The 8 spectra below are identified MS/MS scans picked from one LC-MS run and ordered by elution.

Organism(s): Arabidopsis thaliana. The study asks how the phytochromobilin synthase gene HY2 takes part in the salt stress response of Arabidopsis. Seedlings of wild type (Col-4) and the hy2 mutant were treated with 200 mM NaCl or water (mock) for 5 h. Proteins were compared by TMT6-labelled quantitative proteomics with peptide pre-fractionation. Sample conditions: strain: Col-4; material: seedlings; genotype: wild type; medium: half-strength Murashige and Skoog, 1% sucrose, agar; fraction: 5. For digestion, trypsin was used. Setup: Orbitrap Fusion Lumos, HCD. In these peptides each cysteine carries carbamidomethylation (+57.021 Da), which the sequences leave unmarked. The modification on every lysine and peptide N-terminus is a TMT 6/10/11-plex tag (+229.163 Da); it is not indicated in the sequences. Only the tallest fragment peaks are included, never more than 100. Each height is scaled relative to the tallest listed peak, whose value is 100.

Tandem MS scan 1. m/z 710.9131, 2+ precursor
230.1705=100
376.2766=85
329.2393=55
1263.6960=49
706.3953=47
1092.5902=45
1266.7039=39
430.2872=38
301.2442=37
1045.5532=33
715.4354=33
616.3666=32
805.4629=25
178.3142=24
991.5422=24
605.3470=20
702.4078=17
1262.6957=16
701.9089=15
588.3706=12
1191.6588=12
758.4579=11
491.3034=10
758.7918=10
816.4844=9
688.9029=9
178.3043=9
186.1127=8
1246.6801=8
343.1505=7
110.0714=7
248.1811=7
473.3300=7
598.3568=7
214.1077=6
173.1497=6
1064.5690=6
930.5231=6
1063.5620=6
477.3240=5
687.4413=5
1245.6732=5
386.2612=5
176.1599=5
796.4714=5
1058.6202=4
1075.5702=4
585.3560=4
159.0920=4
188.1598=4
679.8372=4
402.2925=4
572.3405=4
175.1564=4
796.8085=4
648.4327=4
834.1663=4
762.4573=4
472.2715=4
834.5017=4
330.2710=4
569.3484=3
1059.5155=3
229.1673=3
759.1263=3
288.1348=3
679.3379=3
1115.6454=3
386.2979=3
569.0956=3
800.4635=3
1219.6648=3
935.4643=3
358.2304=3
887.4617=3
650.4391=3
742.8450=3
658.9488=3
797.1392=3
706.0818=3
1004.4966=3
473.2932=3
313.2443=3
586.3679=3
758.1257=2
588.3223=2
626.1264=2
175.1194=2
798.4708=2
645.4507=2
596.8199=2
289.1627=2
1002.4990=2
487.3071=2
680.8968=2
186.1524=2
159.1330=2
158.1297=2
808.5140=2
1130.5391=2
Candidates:
  VTWVTNDK: confident, 99%
PTMs: only the fixed ones | Mass error: -0.8 ppm | Protein's organism: Arabidopsis thaliana | Observed mass: 1419.812 Da
Peak assignments: 159.0920 immonium W | 230.1705 cleaved tag | 288.1348 internal TW | 301.2442 a1 | 329.2393 b1 | 376.2766 y1 | 402.2925 a2 | 430.2872 b2 | 473.2932 y2-H2O | 491.3034 y2 | 588.3223 y3-NH3 | 588.3706 a3 | 598.3568 b3-H2O | 605.3470 y3 | 616.3666 b3 | 687.4413 a4 | 701.9089 prec-H2O++ | 702.4078 prec-NH3++ | 706.3953 y4 | 715.4354 b4 | 798.4708 b5-H2O | 805.4629 y5 | 816.4844 b5 | 930.5231 b6 | 991.5422 y6 | 1045.5532 b7 | 1075.5702 y7-NH3 | 1092.5902 y7

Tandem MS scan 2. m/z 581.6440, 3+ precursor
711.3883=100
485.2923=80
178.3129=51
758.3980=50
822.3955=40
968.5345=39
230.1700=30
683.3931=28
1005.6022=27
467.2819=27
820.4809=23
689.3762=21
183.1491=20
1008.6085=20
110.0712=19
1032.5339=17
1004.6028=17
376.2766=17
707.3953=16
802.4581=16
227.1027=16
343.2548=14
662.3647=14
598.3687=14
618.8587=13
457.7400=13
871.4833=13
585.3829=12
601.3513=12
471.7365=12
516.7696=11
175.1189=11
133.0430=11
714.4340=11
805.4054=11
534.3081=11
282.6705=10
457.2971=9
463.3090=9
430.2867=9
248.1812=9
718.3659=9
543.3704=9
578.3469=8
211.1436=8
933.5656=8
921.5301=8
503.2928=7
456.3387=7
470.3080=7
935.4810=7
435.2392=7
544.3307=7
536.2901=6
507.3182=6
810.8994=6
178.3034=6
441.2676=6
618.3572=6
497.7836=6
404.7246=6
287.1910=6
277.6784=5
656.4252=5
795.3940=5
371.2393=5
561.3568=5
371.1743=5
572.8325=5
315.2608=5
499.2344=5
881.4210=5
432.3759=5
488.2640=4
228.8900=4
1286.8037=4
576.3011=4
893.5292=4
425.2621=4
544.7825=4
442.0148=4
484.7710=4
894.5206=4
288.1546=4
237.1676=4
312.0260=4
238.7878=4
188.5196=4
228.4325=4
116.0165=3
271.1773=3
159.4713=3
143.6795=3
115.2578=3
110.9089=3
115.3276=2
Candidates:
  GPTPEPLCQVM(ox)LR: confident, 99%
PTMs: oxidation on M11 | Mass error: +2.5 ppm | Observed mass: 1741.910 Da
Peak assignments: 133.0430 immonium C(cam) | 175.1189 y1 | 230.1700 cleaved tag | 271.1773 y2-NH3 | 287.1910 b1 | 371.1743 internal PLC | 371.2393 y3-CH4SO | 435.2392 y3 | 457.2971 a3 | 467.2819 b3-H2O | 470.3080 y4-CH4SO | 484.7710 y8-CH4SO++ | 485.2923 b3 | 499.2344 internal PLCQ | 516.7696 y8++ | 534.3081 y4 | 598.3687 y5-CH4SO | 662.3647 y5 | 683.3931 a5 | 711.3883 b5 | 758.3980 y6-CH4SO | 822.3955 y6 | 871.4833 y7-CH4SO | 893.5292 a7 | 921.5301 b7 | 935.4810 y7 | 968.5345 y8-CH4SO | 1032.5339 y8

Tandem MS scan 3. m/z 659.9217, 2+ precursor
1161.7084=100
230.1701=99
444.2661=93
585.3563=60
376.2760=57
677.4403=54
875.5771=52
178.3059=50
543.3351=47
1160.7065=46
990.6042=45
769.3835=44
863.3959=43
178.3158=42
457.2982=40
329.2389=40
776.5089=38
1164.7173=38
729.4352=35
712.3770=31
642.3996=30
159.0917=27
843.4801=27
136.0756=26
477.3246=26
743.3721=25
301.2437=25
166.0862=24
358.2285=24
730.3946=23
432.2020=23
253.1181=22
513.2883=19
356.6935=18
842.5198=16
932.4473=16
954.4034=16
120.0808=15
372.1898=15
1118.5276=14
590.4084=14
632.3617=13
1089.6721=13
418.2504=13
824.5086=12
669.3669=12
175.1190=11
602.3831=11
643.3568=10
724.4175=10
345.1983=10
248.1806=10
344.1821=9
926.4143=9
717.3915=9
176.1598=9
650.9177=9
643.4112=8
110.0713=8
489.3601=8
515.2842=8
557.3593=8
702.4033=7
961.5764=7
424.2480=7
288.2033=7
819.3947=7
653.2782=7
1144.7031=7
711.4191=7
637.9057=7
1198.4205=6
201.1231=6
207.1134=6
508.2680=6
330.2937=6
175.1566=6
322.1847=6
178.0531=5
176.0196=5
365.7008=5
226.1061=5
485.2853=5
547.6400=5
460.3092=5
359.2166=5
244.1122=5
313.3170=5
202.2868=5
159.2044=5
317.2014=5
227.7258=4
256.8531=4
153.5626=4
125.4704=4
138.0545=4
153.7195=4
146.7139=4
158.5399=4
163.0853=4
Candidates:
  VDVVSLTK: confident, 99%
PTMs: only the fixed ones | Mass error: +1.1 ppm | Observed mass: 1317.829 Da
Peak assignments: 230.1701 cleaved tag | 301.2437 a1 | 329.2389 b1 | 376.2760 y1 | 444.2661 b2 | 477.3246 y2 | 543.3351 b3 | 590.4084 y3 | 642.3996 b4 | 650.9177 prec-H2O++ | 677.4403 y4 | 711.4191 b5-H2O | 729.4352 b5 | 776.5089 y5 | 824.5086 b6-H2O | 842.5198 b6 | 875.5771 y6 | 990.6042 y7

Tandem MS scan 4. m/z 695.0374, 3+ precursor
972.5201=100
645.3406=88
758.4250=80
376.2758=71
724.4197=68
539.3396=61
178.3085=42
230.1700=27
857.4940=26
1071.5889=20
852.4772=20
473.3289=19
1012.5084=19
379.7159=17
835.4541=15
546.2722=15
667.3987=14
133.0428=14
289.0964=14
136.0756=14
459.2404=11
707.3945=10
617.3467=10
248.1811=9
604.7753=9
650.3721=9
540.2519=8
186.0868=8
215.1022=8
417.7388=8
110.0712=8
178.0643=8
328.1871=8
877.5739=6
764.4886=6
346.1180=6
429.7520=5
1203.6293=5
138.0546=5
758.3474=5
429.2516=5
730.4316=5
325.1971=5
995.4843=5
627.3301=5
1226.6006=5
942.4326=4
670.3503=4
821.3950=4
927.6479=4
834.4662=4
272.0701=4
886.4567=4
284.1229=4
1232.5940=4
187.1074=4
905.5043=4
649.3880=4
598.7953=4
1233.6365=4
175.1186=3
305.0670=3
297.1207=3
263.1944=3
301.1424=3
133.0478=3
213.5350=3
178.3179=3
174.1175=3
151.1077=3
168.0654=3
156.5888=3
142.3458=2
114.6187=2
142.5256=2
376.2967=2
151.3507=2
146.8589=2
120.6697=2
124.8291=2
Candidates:
  NDSVIVDVCQGQYK: confident, 99%
PTMs: only the fixed ones | Mass error: +3.9 ppm | Observed mass: 2082.090 Da
Peak assignments: 133.0428 immonium C(cam) | 136.0756 immonium Y | 186.0868 internal QG | 187.1074 internal SV | 215.1022 internal VD | 230.1700 cleaved tag | 289.0964 internal CQ | 328.1871 internal IVD | 346.1180 internal CQG | 376.2758 y1 | 459.2404 b2 | 539.3396 y2 | 546.2722 b3 | 617.3467 a4 | 627.3301 b4-H2O | 645.3406 b4 | 649.3880 y3-H2O | 650.3721 y3-NH3 | 667.3987 y3 | 707.3945 y4-NH3 | 724.4197 y4 | 730.4316 a5 | 758.4250 b5 | 835.4541 y5-NH3 | 852.4772 y5 | 857.4940 b6 | 972.5201 b7 | 995.4843 y6-NH3 | 1012.5084 y6 | 1071.5889 b8 | 1226.6006 y8

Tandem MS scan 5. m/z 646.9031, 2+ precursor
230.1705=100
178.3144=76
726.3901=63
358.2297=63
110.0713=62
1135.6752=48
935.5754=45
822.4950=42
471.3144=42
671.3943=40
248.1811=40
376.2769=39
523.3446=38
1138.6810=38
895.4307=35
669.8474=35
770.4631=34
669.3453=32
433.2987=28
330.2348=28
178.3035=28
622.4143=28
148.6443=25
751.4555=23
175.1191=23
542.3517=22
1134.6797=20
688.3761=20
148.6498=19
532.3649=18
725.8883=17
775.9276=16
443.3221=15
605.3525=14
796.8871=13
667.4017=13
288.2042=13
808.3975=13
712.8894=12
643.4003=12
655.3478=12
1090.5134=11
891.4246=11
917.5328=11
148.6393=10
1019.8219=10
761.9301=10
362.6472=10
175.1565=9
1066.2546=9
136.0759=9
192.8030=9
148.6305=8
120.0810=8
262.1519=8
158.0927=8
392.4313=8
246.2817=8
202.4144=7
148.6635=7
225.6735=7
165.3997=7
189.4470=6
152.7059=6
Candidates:
  QLAEVFK: confident, 99%
PTMs: only the fixed ones | Mass error: +0.8 ppm | Observed mass: 1291.792 Da
Peak assignments: 120.0810 immonium F | 230.1705 cleaved tag | 330.2348 a1 | 358.2297 b1 | 376.2769 y1 | 443.3221 a2 | 471.3144 b2 | 523.3446 y2 | 542.3517 b3 | 622.4143 y3 | 643.4003 a4 | 671.3943 b4 | 751.4555 y4 | 770.4631 b5 | 822.4950 y5 | 917.5328 b6 | 935.5754 y6

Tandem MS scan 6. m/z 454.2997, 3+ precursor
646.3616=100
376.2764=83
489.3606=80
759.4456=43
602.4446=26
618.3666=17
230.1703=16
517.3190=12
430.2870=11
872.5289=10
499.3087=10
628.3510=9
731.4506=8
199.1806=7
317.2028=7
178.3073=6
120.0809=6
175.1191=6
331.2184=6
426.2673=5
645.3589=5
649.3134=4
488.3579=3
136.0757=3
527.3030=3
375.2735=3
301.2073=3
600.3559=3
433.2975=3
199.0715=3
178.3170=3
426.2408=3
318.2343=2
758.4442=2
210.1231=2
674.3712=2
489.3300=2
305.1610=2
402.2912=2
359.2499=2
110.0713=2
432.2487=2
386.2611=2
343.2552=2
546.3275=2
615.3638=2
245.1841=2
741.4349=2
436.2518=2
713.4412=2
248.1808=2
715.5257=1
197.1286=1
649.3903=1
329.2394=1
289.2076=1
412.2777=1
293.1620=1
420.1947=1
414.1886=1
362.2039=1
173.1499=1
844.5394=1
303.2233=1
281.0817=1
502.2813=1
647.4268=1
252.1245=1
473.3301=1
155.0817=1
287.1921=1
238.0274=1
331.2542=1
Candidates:
  TVSEILIK: confident, 99%
PTMs: only the fixed ones | Mass error: +2.2 ppm | Observed mass: 1359.877 Da
Peak assignments: 230.1703 cleaved tag | 245.1841 y2++ | 303.2233 a1 | 331.2184 b1 | 359.2499 y1-NH3 | 376.2764 y1 | 402.2912 a2 | 412.2777 b2-H2O | 430.2870 b2 | 489.3606 y2 | 499.3087 b3-H2O | 517.3190 b3 | 602.4446 y3 | 618.3666 a4 | 628.3510 b4-H2O | 646.3616 b4 | 715.5257 y4 | 731.4506 a5 | 741.4349 b5-H2O | 759.4456 b5 | 844.5394 a6 | 872.5289 b6

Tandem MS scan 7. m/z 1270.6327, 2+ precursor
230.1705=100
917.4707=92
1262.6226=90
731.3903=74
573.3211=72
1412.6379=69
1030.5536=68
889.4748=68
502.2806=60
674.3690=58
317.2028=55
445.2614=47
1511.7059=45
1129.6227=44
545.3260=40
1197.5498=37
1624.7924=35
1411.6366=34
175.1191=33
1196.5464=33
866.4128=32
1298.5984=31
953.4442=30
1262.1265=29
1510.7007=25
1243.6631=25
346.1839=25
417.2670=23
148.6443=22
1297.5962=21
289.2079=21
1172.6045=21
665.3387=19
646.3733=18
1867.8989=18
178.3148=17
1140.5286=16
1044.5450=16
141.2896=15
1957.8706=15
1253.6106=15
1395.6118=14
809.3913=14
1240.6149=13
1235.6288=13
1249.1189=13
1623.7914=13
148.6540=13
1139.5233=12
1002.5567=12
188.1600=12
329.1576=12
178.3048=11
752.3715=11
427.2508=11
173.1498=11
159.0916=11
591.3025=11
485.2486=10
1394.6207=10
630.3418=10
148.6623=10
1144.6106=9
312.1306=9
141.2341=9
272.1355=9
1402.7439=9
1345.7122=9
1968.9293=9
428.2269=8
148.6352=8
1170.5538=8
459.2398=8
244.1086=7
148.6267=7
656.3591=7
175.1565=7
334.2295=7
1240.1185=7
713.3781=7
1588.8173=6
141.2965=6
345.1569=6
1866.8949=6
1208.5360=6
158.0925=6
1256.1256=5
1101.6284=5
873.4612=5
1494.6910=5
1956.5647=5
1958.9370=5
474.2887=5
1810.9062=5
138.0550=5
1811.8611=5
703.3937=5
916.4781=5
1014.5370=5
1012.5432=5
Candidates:
  SQGATGWLVNTGWSGGSYGVGNR: confident, 99%
PTMs: only the fixed ones | Mass error: +4.0 ppm | Observed mass: 2539.251 Da
Peak assignments: 158.0925 y1-NH3 | 159.0916 immonium W | 175.1191 y1 | 230.1705 cleaved tag | 244.1086 internal GW | 272.1355 y2-NH3 | 289.2079 a1 | 317.2028 b1 | 329.1576 y3-NH3 | 345.1569 internal TGW | 346.1839 y3 | 417.2670 a2 | 427.2508 b2-H2O | 445.2614 b2 | 474.2887 a3 | 502.2806 b3 | 545.3260 a4 | 573.3211 b4 | 646.3733 a5 | 656.3591 b5-H2O | 665.3387 y6 | 674.3690 b5 | 703.3937 a6 | 713.3781 b6-H2O | 731.3903 b6 | 752.3715 y7 | 809.3913 y8 | 866.4128 y9 | 889.4748 a7 | 917.4707 b7 | 953.4442 y10 | 1002.5567 a8 | 1012.5432 b8-H2O | 1030.5536 b8 | 1101.6284 a9 | 1129.6227 b9 | 1139.5233 y11 | 1140.5286 y11 13C | 1196.5464 y12 | 1197.5498 y12 13C | 1243.6631 b10 | 1262.1265 prec-NH3++ | 1297.5962 y13 | 1298.5984 y13 13C | 1394.6207 y14-NH3 | 1411.6366 y14 | 1510.7007 y15 | 1511.7059 y15 13C | 1623.7914 y16 | 1866.8949 y18

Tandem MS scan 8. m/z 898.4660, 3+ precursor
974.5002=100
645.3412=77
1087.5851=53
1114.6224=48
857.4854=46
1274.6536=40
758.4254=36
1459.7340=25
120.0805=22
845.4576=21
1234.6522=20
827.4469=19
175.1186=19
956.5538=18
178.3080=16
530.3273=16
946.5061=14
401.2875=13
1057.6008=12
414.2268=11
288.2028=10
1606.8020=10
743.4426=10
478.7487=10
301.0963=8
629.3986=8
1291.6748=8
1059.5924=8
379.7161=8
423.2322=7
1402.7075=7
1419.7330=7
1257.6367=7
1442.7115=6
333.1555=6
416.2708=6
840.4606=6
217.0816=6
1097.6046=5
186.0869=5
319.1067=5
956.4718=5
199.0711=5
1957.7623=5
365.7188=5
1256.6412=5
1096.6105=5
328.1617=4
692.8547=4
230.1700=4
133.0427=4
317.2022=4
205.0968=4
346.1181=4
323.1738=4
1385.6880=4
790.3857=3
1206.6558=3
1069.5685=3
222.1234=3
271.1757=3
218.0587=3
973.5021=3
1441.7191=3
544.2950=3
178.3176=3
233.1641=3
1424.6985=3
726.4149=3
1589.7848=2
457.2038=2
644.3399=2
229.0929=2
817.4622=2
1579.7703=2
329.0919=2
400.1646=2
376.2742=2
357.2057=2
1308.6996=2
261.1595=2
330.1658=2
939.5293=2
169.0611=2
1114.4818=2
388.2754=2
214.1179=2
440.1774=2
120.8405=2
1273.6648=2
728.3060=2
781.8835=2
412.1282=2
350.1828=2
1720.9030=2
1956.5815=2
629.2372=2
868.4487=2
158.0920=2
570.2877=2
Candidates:
  SVNDISELFGQCGTVNNVEIIR: confident, 99%
PTMs: only the fixed ones | Mass error: +2.5 ppm | Observed mass: 2692.376 Da
Peak assignments: 120.0805 immonium F | 133.0427 immonium C(cam) | 158.0920 y1-NH3 | 175.1186 y1 | 186.0869 internal GQ | 199.0711 internal SE-H2O | 205.0968 internal FG | 214.1179 internal VN | 217.0816 internal SE | 218.0587 internal CG | 229.0929 internal NN | 230.1700 cleaved tag | 233.1641 internal LF-CO | 261.1595 internal LF | 271.1757 y2-NH3 | 288.2028 y2 | 301.0963 internal CGT-H2O | 317.2022 b1 | 319.1067 internal CGT | 328.1617 internal VNN | 330.1658 internal ISE | 333.1555 internal FGQ | 346.1181 internal GQC | 388.2754 a2 | 401.2875 y3 | 416.2708 b2 | 457.2038 internal NNVE | 530.3273 y4 | 629.3986 y5 | 645.3412 b4 | 692.8547 y12-H2O++ | 726.4149 y6-NH3 | 743.4426 y6 | 758.4254 b5 | 817.4622 a6 | 827.4469 b6-H2O | 840.4606 y7-NH3 | 845.4576 b6 | 857.4854 y7 | 939.5293 y8-NH3 | 946.5061 a7 | 956.5538 y8 | 974.5002 b7 | 1057.6008 y9 | 1059.5924 a8 | 1069.5685 b8-H2O | 1087.5851 b8 | 1096.6105 y10-H2O | 1097.6046 y10-NH3 | 1114.6224 y10 | 1206.6558 a9 | 1234.6522 b9 | 1256.6412 y11-H2O | 1257.6367 y11-NH3 | 1273.6648 b10-H2O | 1274.6536 y11 | 1291.6748 b10 | 1385.6880 y12-NH3 | 1402.7075 y12 | 1419.7330 b11 | 1441.7191 y13-H2O | 1442.7115 y13-NH3 | 1459.7340 y13 | 1579.7703 b12 | 1589.7848 y14-NH3 | 1606.8020 y14